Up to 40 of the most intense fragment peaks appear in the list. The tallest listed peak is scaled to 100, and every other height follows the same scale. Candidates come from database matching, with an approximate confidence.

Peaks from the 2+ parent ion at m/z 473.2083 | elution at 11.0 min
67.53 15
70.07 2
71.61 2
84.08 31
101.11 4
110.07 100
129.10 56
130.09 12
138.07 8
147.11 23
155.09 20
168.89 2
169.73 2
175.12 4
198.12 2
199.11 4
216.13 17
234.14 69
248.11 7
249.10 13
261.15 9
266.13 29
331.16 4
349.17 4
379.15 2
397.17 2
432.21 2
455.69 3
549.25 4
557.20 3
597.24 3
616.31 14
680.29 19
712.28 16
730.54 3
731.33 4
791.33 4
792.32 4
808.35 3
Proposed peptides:
- HQMAEDSK (confidence 99%)
Modifications: none | Calculated monoisotopic mass: 944.4022 Da | Precursor mass error: -0.1 ppm | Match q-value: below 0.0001 | Protein: Formin-binding protein 1 (FNBP1, Q96RU3) | Species: Homo sapiens | Observed mass: 944.402 Da
Explained peaks:
* 84.08 = immonium K-NH3
* 101.11 = immonium K
* 110.07 = immonium H
* 129.10 = y1-H2O
* 130.09 = y1-NH3
* 147.11 = y1
* 216.13 = y2-H2O
* 234.14 = y2
* 248.11 = b2-H2O
* 249.10 = b2-NH3
* 266.13 = b2
* 331.16 = y3-H2O
* 349.17 = y3
* 379.15 = b3-H2O
* 397.17 = b3
* 549.25 = y5
* 597.24 = b5
* 680.29 = y6
* 712.28 = b6
* 791.33 = y7-NH3
* 808.35 = y7

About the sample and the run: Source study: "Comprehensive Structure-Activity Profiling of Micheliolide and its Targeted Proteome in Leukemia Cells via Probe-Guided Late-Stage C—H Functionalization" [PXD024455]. Species of origin: Homo sapiens. Conditions of this sample: strain: M9-ENL1; material: cell lysate; extract: neutravidin pull-down with biotinylated micheliolide probe. The protein sample was treated with trypsin for digestion. Peptides were fragmented with HCD and the spectra were recorded on Q Exactive Plus.